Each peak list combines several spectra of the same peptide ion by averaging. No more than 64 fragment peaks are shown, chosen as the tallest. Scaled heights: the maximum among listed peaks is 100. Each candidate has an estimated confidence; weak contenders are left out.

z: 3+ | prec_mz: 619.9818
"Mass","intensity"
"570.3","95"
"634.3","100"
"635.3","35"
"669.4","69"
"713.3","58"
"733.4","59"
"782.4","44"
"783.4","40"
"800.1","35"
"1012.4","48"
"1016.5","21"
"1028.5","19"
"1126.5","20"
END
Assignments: 634.3: y5, 733.4: y6 +V, 1016.5: y9 +VAL, 800.1: y14++, 1012.4: b10, 635.3: y5 M+1
First choice: GTTDC[Carbamidomethyl]LGHVALVAQLM[Oxidation]R (fairly confident)
Modified residues: carbamidomethylation on C5 and oxidation on M16
Chemical formula: C77H132N24O25S2

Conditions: The sample was obtained from Zea mays. Precursors were fragmented using HCD. Fragment masses are of low resolution, good to about 0.5 m/z.